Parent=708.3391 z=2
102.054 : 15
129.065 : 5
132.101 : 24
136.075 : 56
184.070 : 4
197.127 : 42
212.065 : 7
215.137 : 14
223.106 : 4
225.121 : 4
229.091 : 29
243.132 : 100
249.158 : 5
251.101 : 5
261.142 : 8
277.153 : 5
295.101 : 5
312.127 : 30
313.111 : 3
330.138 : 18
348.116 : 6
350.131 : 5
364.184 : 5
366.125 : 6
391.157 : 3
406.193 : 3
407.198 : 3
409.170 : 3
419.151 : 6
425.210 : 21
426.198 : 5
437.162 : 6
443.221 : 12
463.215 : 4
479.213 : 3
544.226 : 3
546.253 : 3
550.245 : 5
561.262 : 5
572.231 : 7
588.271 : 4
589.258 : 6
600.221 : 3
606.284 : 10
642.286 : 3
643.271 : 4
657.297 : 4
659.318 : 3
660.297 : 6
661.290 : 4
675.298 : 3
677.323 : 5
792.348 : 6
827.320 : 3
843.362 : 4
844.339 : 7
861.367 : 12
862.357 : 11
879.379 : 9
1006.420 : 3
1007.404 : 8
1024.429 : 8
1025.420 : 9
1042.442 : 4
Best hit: NNTLYADSYLEI, 99%
Chemical formula: C63H94N14O23
Bond coverage: 10 of 11
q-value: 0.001
Taxon: Blautia producta
Stretches of unproven order: none
Labelled peaks:
- 132.101: y1
- 261.142: y2
- 229.091: b2
- 330.138: b3
- 443.221: b4
- 606.284: b5
- 677.323: b6
- 792.348: b7
- 879.379: b8
- 1042.442: b9
- 243.132: y2-H2O
- 212.065: b2-NH3
- 312.127: b3-H2O
- 313.111: b3-NH3
- 425.210: b4-H2O
- 426.198: b4-NH3
- 588.271: b5-H2O
- 589.258: b5-NH3
- 659.318: b6-H2O
- 660.297: b6-NH3
- 861.367: b8-H2O
- 862.357: b8-NH3
- 1024.429: b9-H2O
- 1025.420: b9-NH3
- 197.127: internal-TL-H2O
- 215.137: internal-TL
- 223.106: internal-SY-CO
- 249.158: internal-LY-CO
- 251.101: internal-SY
- 277.153: internal-LY
- 348.116: internal-DSY-H2O
- 350.131: internal-YAD
- 364.184: internal-SYL
- 366.125: internal-DSY
- 406.193: internal-YLE
- 437.162: internal-YADS
- 463.215: internal-LYAD
- 479.213: internal-DSYL
- 102.054: imm(E)
- 136.075: imm(Y)

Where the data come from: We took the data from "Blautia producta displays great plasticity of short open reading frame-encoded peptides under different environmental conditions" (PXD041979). Organism(s): Blautia producta ATCC 27340 = DSM 2950. These conditions combined YCFA or BHI medium, different pH values and supplements (yeast extract, short-chain fatty acids or LPS). Full proteomes and low-molecular-weight fractions (after acidic or basic depletion of large proteins) were analysed by bottom-up proteomics, and two conditions were also analysed by top-down proteomics. Sample details: strain: DSM 2950; genome: CP039126; material: cells; time: exponential phase; medium: YCFA; extract: low-molecular-weight fraction, basic depletion (ACN/TEAB). Protease: trypsin. Fragmentation technique: HCD.